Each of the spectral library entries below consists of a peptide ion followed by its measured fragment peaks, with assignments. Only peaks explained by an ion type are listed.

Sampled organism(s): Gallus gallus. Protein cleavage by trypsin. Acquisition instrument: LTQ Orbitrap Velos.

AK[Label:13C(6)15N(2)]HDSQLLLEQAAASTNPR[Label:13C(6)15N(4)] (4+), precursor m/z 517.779
101.072 (83.1) Imm-Q
102.055 (18.9) Imm-E
110.072 (14.3) Imm-H
185.128 (21.3) y1
282.180 (15.4) y2
386.201 (19.7) b7-17(2+)
396.223 (13.2) y3
497.272 (26.0) y4
584.303 (76.4) y5
637.336 (11.6) y6-18
655.340 (100.0) y6
726.376 (39.3) y7
788.412 (12.5) b7
797.414 (13.1) y8
901.500 (61.9) b8
1014.584 (60.8) b9
1143.629 (70.9) b10
1271.686 (48.1) b11
1342.722 (29.2) b12
Confidence: almost certain, 99%

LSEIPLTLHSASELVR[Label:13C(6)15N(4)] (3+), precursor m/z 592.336
102.055 (14.6) Imm-E
110.072 (7.4) Imm-H
173.129 (14.1) a2
183.113 (12.4) b2-18
185.130 (7.7) y1
201.124 (17.8) b2
312.156 (23.8) b3-18
312.191 (8.3) internal PLT
330.166 (15.3) b3
561.811 (8.6) y10(2+)
657.874 (8.6) y12-18(2+)
771.426 (22.2) y7
831.459 (13.5) y15(2+)
908.482 (14.5) y8
1021.569 (5.6) y9
1122.609 (7.5) y10
1332.752 (100.0) y12
Confidence: almost certain, 99%